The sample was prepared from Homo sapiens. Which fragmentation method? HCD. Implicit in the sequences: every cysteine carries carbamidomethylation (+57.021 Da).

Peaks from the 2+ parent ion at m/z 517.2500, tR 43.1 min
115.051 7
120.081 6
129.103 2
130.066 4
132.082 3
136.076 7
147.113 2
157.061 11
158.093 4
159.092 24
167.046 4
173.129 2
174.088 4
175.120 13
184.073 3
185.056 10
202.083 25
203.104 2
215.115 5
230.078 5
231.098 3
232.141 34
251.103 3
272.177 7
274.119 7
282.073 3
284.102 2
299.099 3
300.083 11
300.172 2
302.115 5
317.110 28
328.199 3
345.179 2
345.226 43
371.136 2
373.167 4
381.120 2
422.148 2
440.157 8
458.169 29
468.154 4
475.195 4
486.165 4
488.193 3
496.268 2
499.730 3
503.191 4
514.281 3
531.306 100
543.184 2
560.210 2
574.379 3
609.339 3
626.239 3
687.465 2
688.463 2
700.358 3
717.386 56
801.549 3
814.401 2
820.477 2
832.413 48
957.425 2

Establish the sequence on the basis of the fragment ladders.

The precursor's neutral mass is 1032.485 Da, given m/z 517.2500 and charge 2+.

y series, read from the C-terminus, starting from water plus a proton (19.018):
y1 175.120: +156.102 = R
y2 232.141: +57.021 = G
y3 345.226: +113.085 = L/I
y4 531.306: +186.080 = W
y5 717.386: +186.080 = W
y6 832.413: +115.027 = D
Final y -> MH+: 201.08 = a gap that fits N + S (order open)

b ions read from the N-terminal end; the starting point is a proton (1.007):
b2 202.083: +201.076 = a gap that fits N + S (order open)
b3 317.110: +115.027 = D
b4 503.191: +186.081 = W

Combined: [201.076]DWWLGR. These steps give only the mass of each gap. Leu and Ile weigh the same, so both are written L.

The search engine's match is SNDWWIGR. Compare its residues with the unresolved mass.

201.076: SN, 201.075 by calculation
Peptide mass: 1032.478 Da (calculated).

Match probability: 99%
Fragment assignments: 158.093 = y1-NH3, 159.092 = imm W, 174.088 = a2, 175.120 = y1, 184.073 = b2-H2O, 185.056 = b2-NH3, 202.083 = b2, 215.115 = y2-NH3, 230.078 = ND internal, 232.141 = y2, 272.177 = WI-CO internal, 274.119 = DW-CO internal, 299.099 = b3-H2O, 300.083 = b3-NH3, 300.172 = WI internal, 302.115 = DW internal, 317.110 = b3, 328.199 = y3-NH3, 345.226 = y3, 373.167 = WW internal, 475.195 = a4, 486.165 = b4-NH3, 488.193 = DWW internal, 503.191 = b4, 514.281 = y4-NH3, 531.306 = y4, 700.358 = y5-NH3, 717.386 = y5, 814.401 = y6-H2O, 832.413 = y6